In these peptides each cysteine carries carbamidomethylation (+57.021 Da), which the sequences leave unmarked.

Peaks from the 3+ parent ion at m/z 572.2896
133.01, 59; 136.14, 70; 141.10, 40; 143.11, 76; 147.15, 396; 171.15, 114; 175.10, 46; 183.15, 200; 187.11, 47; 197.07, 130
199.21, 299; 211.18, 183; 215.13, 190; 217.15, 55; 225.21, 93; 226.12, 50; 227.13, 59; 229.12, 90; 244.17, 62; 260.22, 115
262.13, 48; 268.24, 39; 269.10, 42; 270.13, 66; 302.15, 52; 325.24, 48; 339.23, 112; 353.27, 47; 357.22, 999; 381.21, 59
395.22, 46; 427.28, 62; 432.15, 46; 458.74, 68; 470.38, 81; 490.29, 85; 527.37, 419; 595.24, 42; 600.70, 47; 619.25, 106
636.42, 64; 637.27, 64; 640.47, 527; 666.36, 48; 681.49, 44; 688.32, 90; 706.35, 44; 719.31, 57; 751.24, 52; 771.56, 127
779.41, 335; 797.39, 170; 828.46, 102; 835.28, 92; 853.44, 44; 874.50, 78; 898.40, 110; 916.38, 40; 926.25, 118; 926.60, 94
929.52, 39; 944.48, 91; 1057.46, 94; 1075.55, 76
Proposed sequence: EIQHECFMLGIPLK (99%)
Modifications: only the fixed ones
Formula: C77H123N19O21S2
Calculated monoisotopic mass: 1713.8582 Da
Precursor error: -6.6 ppm
Cleavages seen: 9 of 13
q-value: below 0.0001
From protein: GS catalytic domain-containing protein (AB1Y20_014018, A0AB34II45)
Position in protein: 276-289
Neutral mass: 1713.847 Da
Order not fixed by the main ion series: E1-E5
Marked peaks:
  147.15 y1
  215.13 a2
  225.21 b2-H2O
  260.22 y2
  339.23 y3-H2O
  353.27 b3-H2O
  357.22 y3
  470.38 y4
  490.29 b4-H2O
  527.37 y5
  619.25 b5-H2O
  637.27 b5
  640.47 y6
  771.56 y7
  779.41 b6-H2O
  797.39 b6
  944.48 b7
  1057.46 b8-H2O
  1075.55 b8

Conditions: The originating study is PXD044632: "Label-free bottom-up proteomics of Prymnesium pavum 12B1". Taxonomy: Prymnesium parvum. Sample details: strain: 12B1; material: lyophilized cell pellet; extract: tryptic peptides (urea/SDS lysate). The sample was digested using trypsin. Precursors were fragmented using HCD; instrument: Orbitrap Fusion. Fragments were measured at unit resolution, so match them within 0.5 m/z.